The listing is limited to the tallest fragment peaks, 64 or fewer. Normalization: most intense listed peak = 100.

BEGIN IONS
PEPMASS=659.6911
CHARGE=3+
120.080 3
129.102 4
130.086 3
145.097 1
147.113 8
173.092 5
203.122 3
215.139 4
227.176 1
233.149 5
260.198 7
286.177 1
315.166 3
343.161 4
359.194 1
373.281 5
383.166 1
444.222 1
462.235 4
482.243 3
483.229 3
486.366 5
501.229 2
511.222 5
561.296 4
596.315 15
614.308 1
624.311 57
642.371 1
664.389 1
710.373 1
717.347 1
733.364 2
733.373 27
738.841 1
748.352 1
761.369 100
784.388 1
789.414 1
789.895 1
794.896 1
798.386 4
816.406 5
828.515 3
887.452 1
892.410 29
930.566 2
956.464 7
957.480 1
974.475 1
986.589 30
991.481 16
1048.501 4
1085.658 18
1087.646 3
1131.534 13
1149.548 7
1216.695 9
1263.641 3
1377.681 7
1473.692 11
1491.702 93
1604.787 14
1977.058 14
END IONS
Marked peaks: 129.102 -> y1-18, 130.086 -> y1-17, 147.113 -> y1, 215.139 -> internal TL, 227.176 -> internal IL, 260.198 -> y2, 343.161 -> internal LND, 373.281 -> y3, 383.166 -> b3, 483.229 -> a5, 486.366 -> y4, 511.222 -> b5, 596.315 -> a6, 624.311 -> b6, 733.373 -> a7, 761.369 -> b7, 828.515 -> y7, 892.410 -> b8, 986.589 -> y9, 991.481 -> b9, 1048.501 -> b10, 1085.658 -> y10, 1131.534 -> b11-18, 1149.548 -> b11, 1216.695 -> y11, 1473.692 -> b14-18, 1491.702 -> b14, 1604.787 -> b15, 1977.058 -> precursor
Best candidate: [Gln->pyro-Glu]-QRDGALHMVGTLNDILIK
Confidence: 99%
Modifications: cyclisation to pyroglutamate on the N-terminus; Formula: C86H145N25O26S; Calculated mass: 1976.0513 Da; Precursor error: +0.1 ppm; Share of listed intensity explained: 86%; Cleavages seen: 12 of 17; Observed mass: 1976.051 Da

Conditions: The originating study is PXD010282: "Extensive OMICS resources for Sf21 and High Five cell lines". Species in the dataset: Spodoptera frugiperda and Trichoplusia ni. Cleavage enzyme: trypsin. Charge deconvolution was applied to those fragments whose charge was readable.